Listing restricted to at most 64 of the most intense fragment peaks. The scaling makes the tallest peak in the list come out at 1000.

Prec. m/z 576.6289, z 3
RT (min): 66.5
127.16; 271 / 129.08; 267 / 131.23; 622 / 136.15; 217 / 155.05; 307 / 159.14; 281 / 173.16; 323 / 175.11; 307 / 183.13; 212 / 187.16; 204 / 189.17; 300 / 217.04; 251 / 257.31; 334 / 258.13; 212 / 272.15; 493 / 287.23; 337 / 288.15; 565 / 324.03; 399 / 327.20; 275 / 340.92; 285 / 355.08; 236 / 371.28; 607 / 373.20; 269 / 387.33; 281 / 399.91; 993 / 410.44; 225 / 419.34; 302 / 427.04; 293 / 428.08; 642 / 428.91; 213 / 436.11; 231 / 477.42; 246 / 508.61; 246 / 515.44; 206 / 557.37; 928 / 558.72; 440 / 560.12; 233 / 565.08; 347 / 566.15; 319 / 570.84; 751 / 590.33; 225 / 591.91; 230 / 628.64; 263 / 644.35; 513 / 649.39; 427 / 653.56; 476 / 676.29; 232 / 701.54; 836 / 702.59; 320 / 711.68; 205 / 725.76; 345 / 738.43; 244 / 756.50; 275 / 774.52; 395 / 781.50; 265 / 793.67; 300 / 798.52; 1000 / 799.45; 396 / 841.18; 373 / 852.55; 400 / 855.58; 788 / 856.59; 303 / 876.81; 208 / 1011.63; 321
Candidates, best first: {"TDTSLQAGVGPGSWVPR": 0.99}
Modifications: none | Mass error: +0.6 ppm | Backbone bonds with an ion: 11 of 16 | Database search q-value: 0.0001
Interpreted peaks: 175.11 = y1; 272.15 = y2; 371.28 = y3; 557.37 = y4; 644.35 = y5; 701.54 = y6; 798.52 = y7; 855.58 = y8; 1011.63 = y10; 217.04 = b2; 774.52 = b8; 781.50 = y7-NH3; 189.17 = a2; 756.50 = y15^2 or b8-H2O; 570.84 = prec-H2O^3; 159.14 = imm(W); 702.59 = y6 isotope; 799.45 = y7 isotope; 856.59 = y8 isotope

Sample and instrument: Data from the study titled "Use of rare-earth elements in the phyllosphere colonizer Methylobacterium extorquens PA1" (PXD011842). The sample is from Methylorubrum extorquens PA1. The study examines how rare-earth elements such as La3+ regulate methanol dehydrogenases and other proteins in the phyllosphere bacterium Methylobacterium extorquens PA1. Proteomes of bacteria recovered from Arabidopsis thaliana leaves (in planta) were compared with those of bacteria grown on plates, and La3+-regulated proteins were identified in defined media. Digested with trypsin. Instrument: Orbitrap Fusion, HCD. Low-resolution MS/MS; allow 0.5 m/z on fragment masses.